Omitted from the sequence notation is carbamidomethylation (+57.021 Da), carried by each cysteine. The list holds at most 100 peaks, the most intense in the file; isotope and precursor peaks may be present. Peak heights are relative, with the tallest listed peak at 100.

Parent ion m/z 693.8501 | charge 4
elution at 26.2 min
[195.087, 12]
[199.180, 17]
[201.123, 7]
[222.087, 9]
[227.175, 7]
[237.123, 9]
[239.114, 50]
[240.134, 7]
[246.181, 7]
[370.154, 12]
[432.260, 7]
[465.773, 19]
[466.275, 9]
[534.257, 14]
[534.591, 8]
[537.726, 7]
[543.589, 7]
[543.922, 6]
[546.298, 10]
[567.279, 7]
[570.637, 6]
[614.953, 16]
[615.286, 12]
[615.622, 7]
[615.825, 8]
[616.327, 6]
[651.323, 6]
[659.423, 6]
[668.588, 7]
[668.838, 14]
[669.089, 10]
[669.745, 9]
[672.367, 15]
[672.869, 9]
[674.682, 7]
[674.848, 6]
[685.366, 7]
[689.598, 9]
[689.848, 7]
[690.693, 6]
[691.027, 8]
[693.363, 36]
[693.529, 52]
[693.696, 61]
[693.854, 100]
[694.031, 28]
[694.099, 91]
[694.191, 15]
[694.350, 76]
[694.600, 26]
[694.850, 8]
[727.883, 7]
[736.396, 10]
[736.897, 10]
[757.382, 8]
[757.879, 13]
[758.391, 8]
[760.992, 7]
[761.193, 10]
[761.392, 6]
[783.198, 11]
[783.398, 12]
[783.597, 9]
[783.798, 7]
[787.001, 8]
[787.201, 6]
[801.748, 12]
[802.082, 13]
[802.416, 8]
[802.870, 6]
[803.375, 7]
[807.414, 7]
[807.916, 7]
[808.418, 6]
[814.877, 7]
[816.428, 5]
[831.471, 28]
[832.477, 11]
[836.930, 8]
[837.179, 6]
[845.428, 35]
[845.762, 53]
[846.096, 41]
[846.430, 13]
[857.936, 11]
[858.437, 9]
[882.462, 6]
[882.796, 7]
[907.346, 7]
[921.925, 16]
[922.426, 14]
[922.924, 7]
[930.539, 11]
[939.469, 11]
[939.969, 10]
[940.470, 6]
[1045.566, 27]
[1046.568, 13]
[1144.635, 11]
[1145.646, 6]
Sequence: THMSSCRVDKPSEIVDVGDKVWVK
Conf.: secure
Also possible: none
Molecular formula: C119H194N34O38S2 | Calculated monoisotopic mass: 2771.3735 Da | Protein match: Zinc finger CCHC domain-containing protein 17 (ZCCHC17, Q9NP64) | Protein's organism: Homo sapiens | Precursor neutral mass: 2771.371 Da | Residues the ladder does not order: S4-D9, K10-I14, G18-D19, K20-V21, V23-K24
What each peak is:
m/z 239.114: b2+
m/z 246.181: y2+
m/z 370.154: b3+
m/z 432.260: y3+
m/z 465.773: y8++
m/z 466.275: y8++ M+1
m/z 537.726: b9++
m/z 543.589: b14+++
m/z 543.922: b14+++ M+1
m/z 614.953: b16+++
m/z 615.286: b16+++ M+1
m/z 615.622: b16+++ M+2
m/z 659.423: y5+
m/z 668.588: y23++++
m/z 668.838: y23++++ M+1
m/z 669.089: y23++++ M+2
m/z 685.366: y12-NH3++
m/z 689.598: parent-NH3++++
m/z 689.848: parent-NH3++++ M+1
m/z 693.854: parent++++
m/z 694.099: parent++++ M+1
m/z 694.350: parent++++ M+2
m/z 694.600: parent++++ M+3
m/z 801.748: y21+++
m/z 802.082: y21+++ M+1
m/z 802.416: y21+++ M+2
m/z 814.877: b14++
m/z 831.471: y7+
m/z 832.477: y7+ M+1
m/z 845.428: y22+++
m/z 845.762: y22+++ M+1
m/z 846.096: y22+++ M+2
m/z 846.430: y22+++ M+3
m/z 921.925: b16++
m/z 922.426: b16++ M+1
m/z 922.924: b16++ M+2
m/z 930.539: y8+
m/z 1045.566: y9+
m/z 1046.568: y9+ M+1
m/z 1144.635: y10+
m/z 1145.646: y10+ M+1

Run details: Origin (species): Homo sapiens. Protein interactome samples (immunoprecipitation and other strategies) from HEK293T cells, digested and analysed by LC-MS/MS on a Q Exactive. Sample details: strain: HEK293T; material: cells. The enzyme used for digestion was trypsin. Ions fragmented via HCD.